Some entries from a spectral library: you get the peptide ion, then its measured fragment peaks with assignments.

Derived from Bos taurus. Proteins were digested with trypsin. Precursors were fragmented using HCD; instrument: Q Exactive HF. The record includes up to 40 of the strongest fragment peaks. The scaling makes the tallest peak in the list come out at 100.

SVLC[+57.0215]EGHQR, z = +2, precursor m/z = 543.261
110.071	23	imm. H
129.102	18	?
136.076	14	?
143.118	22	?
147.113	11	?
159.113	55	a2
171.113	13	?
175.119	55	y1
187.107	32	b2
215.141	10	?
223.626	14	?
274.187	24	?
286.143	9	?
349.664	12	?
391.234	11	?
393.669	17	y6++
450.211	17	y7++
469.754	17	?
470.249	13	?
478.756	100	?
493.709	19	?
497.256	23	y4
513.717	43	?
514.205	13	?
533.748	11	?
534.299	27	?
626.300	29	y5
677.301	14	?
693.304	12	?
697.317	19	?
698.321	28	?
699.313	12	?
716.335	18	?
718.314	13	?
786.326	48	y6
865.354	14	?
899.414	44	y7
914.402	19	?
986.418	10	?
1048.515	18	?
Probability correct: 99%

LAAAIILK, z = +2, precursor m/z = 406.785
110.071	40	?
120.081	46	?
129.103	30	y1-H2O
130.086	24	y1-NH3
136.076	19	?
143.118	71	?
147.113	77	y1
157.134	44	a2
159.092	12	?
171.113	21	?
173.128	27	?
175.119	44	?
183.113	19	?
185.128	29	b2
185.165	64	?
201.126	19	?
213.161	12	?
214.121	15	int(AAA)
215.142	17	?
231.101	18	?
233.167	23	?
249.162	16	?
256.167	25	b3
259.094	15	?
260.197	27	y2
261.660	27	?
294.181	19	?
327.202	20	b4
341.218	13	?
355.232	13	?
369.249	17	int(AAII)
486.368	14	y4
522.314	100	?
583.382	17	?
600.408	27	?
612.385	22	?
628.439	31	y6
692.419	48	?
699.344	82	?
699.481	41	y7
Probability correct: 95%

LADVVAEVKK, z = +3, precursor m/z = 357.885
110.071	30	?
129.102	72	y1-H2O
130.086	23	y1-NH3
147.113	63	y1
157.134	57	a2
159.077	15	?
159.113	33	?
171.149	17	?
175.119	47	?
183.149	29	?
185.129	28	b2
185.164	39	?
187.074	20	?
187.107	100	?
201.087	14	?
201.123	60	?
211.144	22	?
215.102	32	?
228.173	22	?
244.165	65	?
260.197	21	?
272.125	15	?
275.208	37	y2
286.140	24	int(ADV)
287.007	22	?
290.146	20	?
300.155	58	b3
341.018	17	?
371.230	17	a4
374.276	22	y3
399.223	18	b4
487.301	24	?
503.320	17	y4
504.250	27	?
527.353	14	?
529.347	19	?
574.354	88	y5
617.347	15	?
673.421	73	y6
772.492	14	y7
Probability correct: 99%